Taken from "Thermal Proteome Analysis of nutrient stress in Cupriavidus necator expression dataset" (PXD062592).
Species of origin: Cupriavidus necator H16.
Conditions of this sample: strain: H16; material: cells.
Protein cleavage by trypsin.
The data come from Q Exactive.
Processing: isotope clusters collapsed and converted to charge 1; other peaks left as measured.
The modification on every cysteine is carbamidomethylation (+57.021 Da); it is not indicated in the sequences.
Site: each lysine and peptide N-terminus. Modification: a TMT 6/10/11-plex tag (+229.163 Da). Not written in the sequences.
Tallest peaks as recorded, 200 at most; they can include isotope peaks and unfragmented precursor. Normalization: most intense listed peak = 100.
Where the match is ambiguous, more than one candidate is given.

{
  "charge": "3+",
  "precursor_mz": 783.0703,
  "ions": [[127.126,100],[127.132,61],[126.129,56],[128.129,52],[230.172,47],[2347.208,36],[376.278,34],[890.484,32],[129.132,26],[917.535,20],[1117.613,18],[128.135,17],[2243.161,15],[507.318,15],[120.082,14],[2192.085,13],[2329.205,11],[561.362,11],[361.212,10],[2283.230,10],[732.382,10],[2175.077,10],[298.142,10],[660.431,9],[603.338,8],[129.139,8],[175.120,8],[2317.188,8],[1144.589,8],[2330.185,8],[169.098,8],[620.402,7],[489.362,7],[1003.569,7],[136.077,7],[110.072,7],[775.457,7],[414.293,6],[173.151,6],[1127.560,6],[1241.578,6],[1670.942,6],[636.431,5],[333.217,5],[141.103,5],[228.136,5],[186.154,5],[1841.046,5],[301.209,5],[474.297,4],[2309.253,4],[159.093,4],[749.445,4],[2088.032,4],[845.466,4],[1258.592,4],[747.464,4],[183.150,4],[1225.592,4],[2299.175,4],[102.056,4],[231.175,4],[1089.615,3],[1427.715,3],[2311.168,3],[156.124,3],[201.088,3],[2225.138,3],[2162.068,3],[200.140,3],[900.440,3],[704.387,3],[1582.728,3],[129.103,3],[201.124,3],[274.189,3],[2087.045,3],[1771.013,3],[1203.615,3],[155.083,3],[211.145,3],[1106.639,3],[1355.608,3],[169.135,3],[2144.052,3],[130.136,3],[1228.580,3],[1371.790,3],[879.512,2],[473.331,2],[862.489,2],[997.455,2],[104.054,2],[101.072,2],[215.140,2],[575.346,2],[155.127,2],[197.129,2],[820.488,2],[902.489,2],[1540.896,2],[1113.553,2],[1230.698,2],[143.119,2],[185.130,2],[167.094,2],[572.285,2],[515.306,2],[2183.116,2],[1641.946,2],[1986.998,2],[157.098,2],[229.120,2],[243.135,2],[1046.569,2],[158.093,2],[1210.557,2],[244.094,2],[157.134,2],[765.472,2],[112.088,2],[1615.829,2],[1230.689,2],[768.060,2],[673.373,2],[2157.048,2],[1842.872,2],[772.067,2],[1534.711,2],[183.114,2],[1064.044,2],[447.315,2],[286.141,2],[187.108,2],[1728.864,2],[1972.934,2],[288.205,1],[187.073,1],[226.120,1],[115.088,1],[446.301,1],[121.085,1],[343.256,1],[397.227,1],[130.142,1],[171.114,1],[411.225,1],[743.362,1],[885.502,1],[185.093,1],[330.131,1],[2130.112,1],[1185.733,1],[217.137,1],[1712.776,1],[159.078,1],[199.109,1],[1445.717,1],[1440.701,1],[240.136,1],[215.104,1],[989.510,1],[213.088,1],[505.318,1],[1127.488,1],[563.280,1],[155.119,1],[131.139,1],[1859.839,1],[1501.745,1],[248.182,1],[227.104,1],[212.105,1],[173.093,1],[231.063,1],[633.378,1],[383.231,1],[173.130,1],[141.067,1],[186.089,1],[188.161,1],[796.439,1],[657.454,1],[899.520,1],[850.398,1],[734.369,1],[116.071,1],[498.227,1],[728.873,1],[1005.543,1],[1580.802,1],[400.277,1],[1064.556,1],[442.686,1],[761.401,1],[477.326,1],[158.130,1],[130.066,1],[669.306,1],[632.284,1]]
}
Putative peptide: MLEEIGSVDNINEFIK plus a calcium ion in place of two protons (+37.947 Da), site not determined (highly likely)
From protein: Citrate synthase (cisY, Q0K8G2) | Residues: 279-294 | Taxon: Cupriavidus necator | Measured neutral mass: 2346.189 Da
Marked peaks:
imm(E) 102.056
imm(M) 104.054
imm(F) 120.082
imm(F) 13C 121.085
tag reporter 126.129
tag reporter 127.126
tag reporter 127.132
tag reporter 128.129
tag reporter 128.135
tag reporter 129.132
tag reporter 129.139
tag reporter 130.136
tag reporter 130.142
tag reporter 131.139
tag ion 230.172
tag ion 13C 231.175
a(1) 333.217
b(1) 361.212
y(1) 376.278
a(2) 446.301
b(2) 474.297
y(2) 489.362
a(3) 575.346
b(3) 603.338
y(3) 636.431
a(4) 704.387
b(4) 732.382
y(11)-NH3²⁺ 743.362
y(4)-H2O 747.464
y(4) 765.472
b(5) 845.466
y(5)-NH3 862.489
y(5) 879.512
b(6) 902.489
y(7)-NH3 1089.615
y(7) 1106.639
b(10) 1355.608
y(10)-H2O 1427.715
y(10) 1445.717
b(12) 1582.728
y(12) 1615.829
y(15) 1986.998
precursor 2347.208